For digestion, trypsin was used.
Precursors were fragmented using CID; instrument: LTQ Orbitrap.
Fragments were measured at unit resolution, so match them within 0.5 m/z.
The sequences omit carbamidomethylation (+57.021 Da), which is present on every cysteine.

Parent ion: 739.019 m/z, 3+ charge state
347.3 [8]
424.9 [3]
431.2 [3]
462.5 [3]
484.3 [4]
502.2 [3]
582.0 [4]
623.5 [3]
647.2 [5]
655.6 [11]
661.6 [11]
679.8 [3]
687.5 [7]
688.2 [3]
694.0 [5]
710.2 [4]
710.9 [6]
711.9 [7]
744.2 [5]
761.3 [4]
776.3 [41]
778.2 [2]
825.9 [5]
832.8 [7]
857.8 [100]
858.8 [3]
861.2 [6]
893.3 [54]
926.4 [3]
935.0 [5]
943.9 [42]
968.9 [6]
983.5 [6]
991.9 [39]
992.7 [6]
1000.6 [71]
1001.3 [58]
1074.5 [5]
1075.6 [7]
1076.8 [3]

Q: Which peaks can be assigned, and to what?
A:
* 347.3 = y_3
* 431.2 = b_4
* 484.3 = b_5-H2O
* 502.2 = b_5
* 582.0 = y_10(2+)
* 647.2 = b_6-H2O
* 655.6 = y_11(2+)
* 661.6 = y_17-H2O(3+)
* 761.3 = b_7-NH3
* 776.3 = y_13(2+)
* 778.2 = b_7
* 857.8 = y_14(2+)
* 893.3 = y_15(2+)
* 943.9 = y_16(2+)
* 1000.6 = y_17(2+)

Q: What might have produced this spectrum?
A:
#1 SQNTAYLQM[Oxidation]NSLRTEDTAR (confident)

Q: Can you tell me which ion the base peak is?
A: m/z 857.8 is identified as y_14(2+), representing the last 14 residues (YLQMNSLRTEDTAR), charge 2+.

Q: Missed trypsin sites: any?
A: Yes: after R13 (1 in all).